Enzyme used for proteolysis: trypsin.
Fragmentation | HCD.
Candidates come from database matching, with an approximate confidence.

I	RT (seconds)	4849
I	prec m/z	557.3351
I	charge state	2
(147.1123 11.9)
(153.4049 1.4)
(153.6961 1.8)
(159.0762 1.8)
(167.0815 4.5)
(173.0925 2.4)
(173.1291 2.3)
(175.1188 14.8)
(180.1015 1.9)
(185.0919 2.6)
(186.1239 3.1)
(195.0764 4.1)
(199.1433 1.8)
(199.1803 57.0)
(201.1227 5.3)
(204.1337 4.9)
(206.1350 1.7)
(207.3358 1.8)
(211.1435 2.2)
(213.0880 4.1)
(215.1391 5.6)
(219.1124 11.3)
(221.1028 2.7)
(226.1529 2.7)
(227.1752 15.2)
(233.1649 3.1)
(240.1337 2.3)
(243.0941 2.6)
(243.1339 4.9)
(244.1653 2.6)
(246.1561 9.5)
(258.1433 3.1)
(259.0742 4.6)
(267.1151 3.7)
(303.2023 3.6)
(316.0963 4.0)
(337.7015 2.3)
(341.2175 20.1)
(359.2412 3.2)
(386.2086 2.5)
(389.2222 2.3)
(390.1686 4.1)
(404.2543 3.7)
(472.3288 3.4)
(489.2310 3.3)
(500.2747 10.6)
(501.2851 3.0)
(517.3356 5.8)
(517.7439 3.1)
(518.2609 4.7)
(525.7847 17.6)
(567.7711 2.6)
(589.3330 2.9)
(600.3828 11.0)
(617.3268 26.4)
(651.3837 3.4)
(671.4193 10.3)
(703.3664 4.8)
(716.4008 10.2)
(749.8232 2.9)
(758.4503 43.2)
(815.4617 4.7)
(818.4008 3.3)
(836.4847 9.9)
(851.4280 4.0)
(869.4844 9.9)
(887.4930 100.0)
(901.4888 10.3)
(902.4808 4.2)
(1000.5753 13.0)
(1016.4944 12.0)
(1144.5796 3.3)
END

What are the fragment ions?
175.12 y(1) +R
246.16 y(2) +A
359.24 y(3) +I
472.33 y(4) +L
600.38 y(5) +Q
671.42 y(6) +A
758.45 y(7) +S
887.49 y(8) +E
1000.58 y(9) +I
227.18 b(2) +II
869.48 y(8)-H2O
199.18 a(2)
159.08 int. SA
215.14 int. IE-CO
243.13 int. IE

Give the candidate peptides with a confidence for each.
IIESAQLIAR
Probability: 99%
Close rivals: -

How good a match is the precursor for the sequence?
By calculation the m/z is 557.3350, which means an error of +0.3 ppm.

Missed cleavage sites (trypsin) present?
Zero missed sites.

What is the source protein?
ADP-heptose--LPS heptosyltransferase (AZI87_14015, A0A162G4V1, Bdellovibrio bacteriovorus), residues 266 to 275; number of other genes with the same peptide: 2.

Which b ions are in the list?
b2.